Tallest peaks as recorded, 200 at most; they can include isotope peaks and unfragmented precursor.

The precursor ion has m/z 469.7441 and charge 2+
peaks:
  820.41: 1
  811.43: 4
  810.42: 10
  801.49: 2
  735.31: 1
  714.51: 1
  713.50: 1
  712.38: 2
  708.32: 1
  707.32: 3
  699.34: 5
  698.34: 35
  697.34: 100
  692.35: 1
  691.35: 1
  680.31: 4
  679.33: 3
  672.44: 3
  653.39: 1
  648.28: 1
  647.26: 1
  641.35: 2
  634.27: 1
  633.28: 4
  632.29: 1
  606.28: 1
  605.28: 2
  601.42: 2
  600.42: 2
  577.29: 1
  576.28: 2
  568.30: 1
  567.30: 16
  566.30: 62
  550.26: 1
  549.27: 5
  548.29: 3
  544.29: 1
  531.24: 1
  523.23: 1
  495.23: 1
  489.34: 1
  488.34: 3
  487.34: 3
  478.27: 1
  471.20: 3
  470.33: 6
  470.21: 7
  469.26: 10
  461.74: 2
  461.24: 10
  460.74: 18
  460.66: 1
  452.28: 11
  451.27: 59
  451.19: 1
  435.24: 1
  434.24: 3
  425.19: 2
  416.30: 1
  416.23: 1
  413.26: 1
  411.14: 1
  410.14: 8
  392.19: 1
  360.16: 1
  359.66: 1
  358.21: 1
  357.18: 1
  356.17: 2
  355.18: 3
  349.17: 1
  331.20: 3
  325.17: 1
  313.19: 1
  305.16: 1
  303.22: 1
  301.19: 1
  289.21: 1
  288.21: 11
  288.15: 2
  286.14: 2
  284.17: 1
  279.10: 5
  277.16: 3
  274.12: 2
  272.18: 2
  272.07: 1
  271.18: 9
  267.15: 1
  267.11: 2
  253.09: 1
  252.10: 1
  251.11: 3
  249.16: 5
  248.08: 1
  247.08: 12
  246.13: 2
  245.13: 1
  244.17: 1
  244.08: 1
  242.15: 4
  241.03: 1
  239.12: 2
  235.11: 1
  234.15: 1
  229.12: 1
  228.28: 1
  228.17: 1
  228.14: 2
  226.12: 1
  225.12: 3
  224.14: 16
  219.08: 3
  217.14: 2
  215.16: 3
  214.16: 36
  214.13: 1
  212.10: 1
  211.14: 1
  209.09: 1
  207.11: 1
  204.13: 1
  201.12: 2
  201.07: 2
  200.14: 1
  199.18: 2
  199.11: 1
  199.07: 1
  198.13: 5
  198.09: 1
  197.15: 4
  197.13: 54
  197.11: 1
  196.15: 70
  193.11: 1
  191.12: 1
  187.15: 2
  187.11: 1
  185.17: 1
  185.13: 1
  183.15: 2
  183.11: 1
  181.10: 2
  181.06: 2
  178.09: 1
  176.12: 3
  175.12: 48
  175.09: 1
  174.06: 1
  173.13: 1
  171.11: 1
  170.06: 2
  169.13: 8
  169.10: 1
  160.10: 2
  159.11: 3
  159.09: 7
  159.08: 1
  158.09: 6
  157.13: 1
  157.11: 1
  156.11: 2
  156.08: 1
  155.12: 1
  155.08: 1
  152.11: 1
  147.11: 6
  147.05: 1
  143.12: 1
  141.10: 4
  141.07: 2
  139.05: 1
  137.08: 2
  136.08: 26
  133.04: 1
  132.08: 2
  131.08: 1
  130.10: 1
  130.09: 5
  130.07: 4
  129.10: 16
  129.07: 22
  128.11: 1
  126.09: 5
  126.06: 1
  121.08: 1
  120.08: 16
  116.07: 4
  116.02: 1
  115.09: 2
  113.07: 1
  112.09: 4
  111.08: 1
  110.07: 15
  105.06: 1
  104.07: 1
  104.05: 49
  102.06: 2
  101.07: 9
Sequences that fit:
1. QIMDYIR	0.99
Modifications: none; Error: +4.8 ppm; Share of listed intensity explained: 59%; Species: Bombyx mori; Observed mass: 937.474 Da; Order taken from the database: none
What each peak is: 101.07 a(1); 104.05 imm M; 105.06 imm M 13C; 112.09 imm R-NH3; 136.08 imm Y; 137.08 imm Y 13C; 157.11 y(1)-H2O; 158.09 y(1)-NH3; 175.12 y(1); 176.12 y(1) 13C; 214.16 a(2); 215.16 a(2) 13C; 217.14 int(IM-CO); 219.08 int(MD-CO); 224.14 b(2)-H2O; 225.12 b(2)-NH3; 242.15 b(2); 245.13 int(IM); 247.08 int(MD); 248.08 int(MD) 13C; 249.16 int(YI-CO); 251.11 int(DY-CO); 271.18 y(2)-NH3; 277.16 int(YI); 279.10 int(DY); 288.21 y(2); 289.21 y(2) 13C; 349.17 y(5)²⁺; 355.18 b(3)-H2O; 356.17 b(3)-NH3; 392.19 int(DYI); 410.14 int(MDY); 411.14 int(MDY) 13C; 434.24 y(3)-NH3; 451.27 y(3); 452.28 y(3) 13C; 460.74 p-H2O²⁺; 461.24 p-H2O²⁺ 13C; 461.74 p-H2O²⁺ 13C2; 523.23 int(IMDY); 548.29 y(4)-H2O; 549.27 y(4)-NH3; 566.30 y(4); 567.30 y(4) 13C; 568.30 y(4) 13C2; 633.28 b(5)-H2O; 679.33 y(5)-H2O; 680.31 y(5)-NH3; 697.34 y(5); 698.34 y(5) 13C; 699.34 y(5) 13C2; 810.42 y(6); 811.43 y(6) 13C
Another precursor seems to contribute: NKDYAVLIALKR/3 at m/z 468.62, with 303.22 y(2); 416.30 y(3); 487.34 y(4); 600.42 y(5); 691.35 b(6)

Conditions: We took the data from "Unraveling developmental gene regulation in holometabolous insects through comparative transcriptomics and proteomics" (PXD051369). Source species: Bombyx mori. Conditions of this sample: material: whole animal; time: egg, freshly laid (white); stage: egg. The protease here was trypsin. Tandem mass spectra were obtained on Orbitrap Exploris 480 by means of HCD fragmentation.